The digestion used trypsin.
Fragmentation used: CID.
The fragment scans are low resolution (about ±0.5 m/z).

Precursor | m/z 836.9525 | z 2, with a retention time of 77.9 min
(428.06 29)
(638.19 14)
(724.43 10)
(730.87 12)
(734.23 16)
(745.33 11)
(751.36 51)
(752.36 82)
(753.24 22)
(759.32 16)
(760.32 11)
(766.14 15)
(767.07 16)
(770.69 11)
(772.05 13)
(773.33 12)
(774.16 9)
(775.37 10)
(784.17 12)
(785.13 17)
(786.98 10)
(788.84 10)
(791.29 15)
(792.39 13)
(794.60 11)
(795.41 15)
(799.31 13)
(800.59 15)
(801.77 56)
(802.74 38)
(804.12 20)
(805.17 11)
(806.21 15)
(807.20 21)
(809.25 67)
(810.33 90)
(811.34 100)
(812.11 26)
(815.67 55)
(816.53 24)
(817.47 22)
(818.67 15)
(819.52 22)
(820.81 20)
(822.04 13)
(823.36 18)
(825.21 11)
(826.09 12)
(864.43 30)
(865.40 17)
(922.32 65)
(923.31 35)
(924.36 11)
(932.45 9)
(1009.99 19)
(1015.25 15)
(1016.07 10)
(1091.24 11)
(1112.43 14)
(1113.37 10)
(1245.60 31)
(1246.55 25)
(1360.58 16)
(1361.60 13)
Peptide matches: {"[Carbamidomethyl]-VGVDPLIIPTDYWK": "weak"}
Observed mass: 1671.890 Da
Peak identities: b4 (428.06) | b6 (638.19) | b7 (751.36) | y6-H2O (791.29) | y6 (809.25) | b8 (864.43) | b8 iso1 (865.40) | y7 (922.32) | y7 iso1 (923.31) | y10 (1245.60) | y10 iso1 (1246.55) | y11 (1360.58) | y11 iso1 (1361.60)